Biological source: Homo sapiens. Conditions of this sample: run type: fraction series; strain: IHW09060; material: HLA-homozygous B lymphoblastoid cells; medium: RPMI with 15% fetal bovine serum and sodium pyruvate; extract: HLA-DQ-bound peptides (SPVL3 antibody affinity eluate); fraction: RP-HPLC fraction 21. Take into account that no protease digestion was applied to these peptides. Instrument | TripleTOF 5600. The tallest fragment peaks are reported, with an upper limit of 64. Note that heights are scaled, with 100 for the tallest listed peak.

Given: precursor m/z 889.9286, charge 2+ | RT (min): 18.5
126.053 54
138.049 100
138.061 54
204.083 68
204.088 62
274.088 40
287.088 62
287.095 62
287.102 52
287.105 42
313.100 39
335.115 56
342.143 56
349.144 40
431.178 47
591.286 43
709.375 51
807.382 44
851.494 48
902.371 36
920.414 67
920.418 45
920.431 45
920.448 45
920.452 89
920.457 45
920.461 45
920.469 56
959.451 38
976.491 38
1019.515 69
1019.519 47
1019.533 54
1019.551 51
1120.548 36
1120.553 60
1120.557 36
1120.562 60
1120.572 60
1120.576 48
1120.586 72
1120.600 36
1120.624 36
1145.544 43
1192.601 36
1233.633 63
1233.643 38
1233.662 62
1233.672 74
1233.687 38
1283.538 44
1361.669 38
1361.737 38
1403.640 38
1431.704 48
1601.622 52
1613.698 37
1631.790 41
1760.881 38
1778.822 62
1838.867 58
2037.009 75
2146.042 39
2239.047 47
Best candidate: DGNMQLTVLTDRSQGGS
Chance of being right: 90%
Other candidates: none found
Mods: none | Molecular formula: C70H119N23O29S | Theoretical neutral mass: 1777.8265 Da | Mass error: +9.1 ppm | Cleavages seen: 9 of 16 | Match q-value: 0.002 | Protein: Lysosomal alpha-mannosidase (MAN2B1, O00754) | Protein positions: 786-802 | Precursor neutral mass: 1777.843 Da
Peak identities: 287.102 = b3 | 591.286 = y6 | 807.382 = y8 | 920.448 = y9 | 1019.515 = y10 | 1120.557 = y11 | 1233.643 = y12 | 1361.669 = y13 | 1431.704 = b13 | 1778.822 = precursor